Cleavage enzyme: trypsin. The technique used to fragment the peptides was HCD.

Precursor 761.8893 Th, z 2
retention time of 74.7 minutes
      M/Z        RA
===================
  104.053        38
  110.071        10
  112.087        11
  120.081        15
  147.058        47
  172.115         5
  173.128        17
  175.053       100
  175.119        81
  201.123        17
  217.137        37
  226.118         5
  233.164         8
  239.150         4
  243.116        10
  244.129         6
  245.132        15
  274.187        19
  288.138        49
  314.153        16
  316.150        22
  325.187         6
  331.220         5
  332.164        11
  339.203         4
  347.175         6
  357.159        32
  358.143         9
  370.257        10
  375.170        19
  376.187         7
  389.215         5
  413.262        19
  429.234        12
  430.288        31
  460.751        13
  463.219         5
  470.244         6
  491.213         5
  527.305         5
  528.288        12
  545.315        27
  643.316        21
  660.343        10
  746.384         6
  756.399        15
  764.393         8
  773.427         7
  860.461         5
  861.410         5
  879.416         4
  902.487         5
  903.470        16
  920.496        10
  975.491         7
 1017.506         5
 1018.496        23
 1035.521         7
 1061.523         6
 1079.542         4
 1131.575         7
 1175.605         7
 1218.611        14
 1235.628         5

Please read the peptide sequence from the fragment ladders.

Precursor m/z 761.8893, charge 2+, neutral mass 1521.764 Da.

y series read C-terminus first; origin at water plus a proton (19.018):
y1 175.119: +156.101 = R
y2 331.220: +156.101 = R
y3 430.288: +99.068 = V
y4 545.315: +115.027 = D
y5 660.343: +115.028 = D
y6 773.427: +113.084 = L/I
y7 920.496: +147.069 = F
y8 1035.521: +115.025 = D
y10 1235.628: +200.107 = a gap that could be L/I + S, or T + V
From the end of the y ladder to the whole peptide (MH+): 287.14 = a gap that could be M + R, or T + W

b series, read from the N-terminus, starting from a proton (1.007):
b 175.053: +174.046 = perhaps S + S
b 288.138: +113.085 = L/I
b 375.170: +87.032 = S

Between the cleavages of b 375.170 and y 1035.521, by the precursor mass: 113.09 = L/I

What the steps support is [174.046 Da]LSLDFLDDVRR; they leave the rest open. Read L as L or I.

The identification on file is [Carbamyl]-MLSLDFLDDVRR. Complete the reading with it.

The gap of 174.046 is [Carbamyl]-M, calculated 174.046.
The whole peptide comes to 1521.761 Da, against 1521.764 measured.

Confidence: secure
Assigned peaks: 175.119 y1 | 331.220 y2 | 430.288 y3 | 545.315 y4 | 660.343 y5 | 773.427 y6 | 920.496 y7 | 460.751 y7²⁺ | 1035.521 y8 | 1235.628 y10 | 175.053 b1 | 288.138 b2 | 375.170 b3 | 413.262 y3-NH3 | 527.305 y4-H2O | 528.288 y4-NH3 | 643.316 y5-NH3 | 756.399 y6-NH3 | 902.487 y7-H2O | 903.470 y7-NH3 | 1017.506 y8-H2O | 1018.496 y8-NH3 | 1131.575 y9-NH3 | 1218.611 y10-NH3 | 357.159 b3-H2O | 470.244 b4-H2O | 147.058 a1 | 347.175 a3 | 173.128 int. LS-CO | 201.123 int. LS | 316.150 int. SLD | 376.187 int. LDF | 429.234 int. LSLD | 463.219 int. SLDF | 491.213 int. DFLD | 104.053 imm M | 112.087 imm R-NH3 | 120.081 imm F